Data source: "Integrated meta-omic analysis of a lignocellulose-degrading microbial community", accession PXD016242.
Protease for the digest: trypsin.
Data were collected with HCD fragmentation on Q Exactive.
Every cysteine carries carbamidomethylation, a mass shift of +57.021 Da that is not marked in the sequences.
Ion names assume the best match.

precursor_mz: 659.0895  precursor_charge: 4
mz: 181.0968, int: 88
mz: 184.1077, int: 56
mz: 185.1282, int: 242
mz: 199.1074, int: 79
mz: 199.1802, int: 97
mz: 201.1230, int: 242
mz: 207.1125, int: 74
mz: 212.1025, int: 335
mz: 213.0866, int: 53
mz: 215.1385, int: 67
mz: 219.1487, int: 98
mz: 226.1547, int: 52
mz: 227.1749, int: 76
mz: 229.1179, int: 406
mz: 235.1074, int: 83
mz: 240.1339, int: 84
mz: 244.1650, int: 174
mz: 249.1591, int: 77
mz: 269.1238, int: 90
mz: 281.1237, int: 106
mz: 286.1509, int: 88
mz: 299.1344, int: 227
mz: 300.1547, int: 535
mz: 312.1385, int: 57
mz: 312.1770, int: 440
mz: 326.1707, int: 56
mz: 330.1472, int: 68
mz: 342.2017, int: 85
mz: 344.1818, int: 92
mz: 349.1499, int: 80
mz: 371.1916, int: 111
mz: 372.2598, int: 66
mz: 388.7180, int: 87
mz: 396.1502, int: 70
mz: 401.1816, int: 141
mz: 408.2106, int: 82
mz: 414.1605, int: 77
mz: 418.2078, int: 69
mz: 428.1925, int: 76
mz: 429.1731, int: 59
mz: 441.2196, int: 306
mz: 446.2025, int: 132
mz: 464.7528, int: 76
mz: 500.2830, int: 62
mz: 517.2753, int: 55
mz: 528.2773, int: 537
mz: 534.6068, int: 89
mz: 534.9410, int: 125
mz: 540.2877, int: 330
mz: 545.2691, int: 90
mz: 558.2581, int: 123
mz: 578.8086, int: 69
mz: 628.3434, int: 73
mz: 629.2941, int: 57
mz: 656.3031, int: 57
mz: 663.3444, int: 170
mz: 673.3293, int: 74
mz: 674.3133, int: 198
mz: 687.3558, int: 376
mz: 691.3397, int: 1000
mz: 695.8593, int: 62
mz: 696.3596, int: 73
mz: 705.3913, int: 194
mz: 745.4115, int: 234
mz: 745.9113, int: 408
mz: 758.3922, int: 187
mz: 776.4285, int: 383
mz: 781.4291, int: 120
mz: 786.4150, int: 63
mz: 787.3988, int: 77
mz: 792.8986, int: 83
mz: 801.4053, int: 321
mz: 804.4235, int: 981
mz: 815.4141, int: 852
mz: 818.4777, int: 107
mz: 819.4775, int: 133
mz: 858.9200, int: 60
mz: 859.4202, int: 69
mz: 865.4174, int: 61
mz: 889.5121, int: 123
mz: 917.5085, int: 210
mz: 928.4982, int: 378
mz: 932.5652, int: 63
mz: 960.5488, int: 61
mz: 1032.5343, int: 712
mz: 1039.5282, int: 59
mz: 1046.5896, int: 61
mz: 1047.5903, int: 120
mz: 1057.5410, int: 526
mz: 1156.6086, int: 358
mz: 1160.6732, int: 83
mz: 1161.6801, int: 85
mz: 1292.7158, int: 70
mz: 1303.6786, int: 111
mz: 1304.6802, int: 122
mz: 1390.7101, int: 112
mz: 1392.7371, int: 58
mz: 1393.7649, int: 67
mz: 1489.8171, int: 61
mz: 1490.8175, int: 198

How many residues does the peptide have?
22 residues.

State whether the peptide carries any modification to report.
None.

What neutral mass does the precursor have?
Taking the proton mass 1.00728 off the m/z and then multiplying by 4 gives 2632.329 Da.

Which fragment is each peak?
b5 691.3397, b6 804.4235, y7 815.4141, b8 1032.5343, b4 528.2773, y9 1057.5410, y2 312.1770, int. LD 229.1179, a6 776.4285, y8 928.4982, y5 687.3558, y10 1156.6086, int. PN 212.1025, y4 540.2877, y14 2+ 801.4053, y3 441.2196, int. LD-CO 201.1230, int. PNS 299.1344, b7 917.5085, b5-NH3 674.3133, y6 758.3922, a5 663.3444, int. PNSF 446.2025, y14 3+ 13C 534.9410, a7 889.5121, y11 13C 1304.6802, y12 1390.7101, int. ELGA 371.1916, y11 1303.6786, int. PNS-H2O 281.1237, int. LL-CO 199.1802, y5 2+ 344.1818, b2-NH3 269.1238, int. PNSFV 545.2691, y14 3+ 534.6068, b2 286.1509, int. LLD 342.2017, int. SF 235.1074, y14-NH3 2+ 792.8986, y7 2+ 408.2106, int. NSF 349.1499, b6-NH3 787.3988, int. DPNS 414.1605, y8 2+ 464.7528, int. LL 227.1749, b5-H2O 673.3293, int. SF-CO 207.1125, y12 2+ 13C 696.3596, y10 2+ 578.8086, y15 2+ 13C 859.4202, b6-H2O 786.4150, y12 2+ 695.8593, a4 500.2830, y15 2+ 858.9200, y9-H2O 1039.5282, int. LDP 326.1707, int. PN-CO 184.1077, int. DP 213.0866

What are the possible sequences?
ERIEYLLDPNSFVELGAFVEHR, very high, 99%
Further peaks fit a co-eluting peptide: LADLAPTMLDILGFEKPK, charge 3, m/z 658.03; its peaks: b2 185.1282, y2 244.1650, b3 300.1547, y3 372.2598, y6 705.3913, y7 818.4777, y9 1046.5896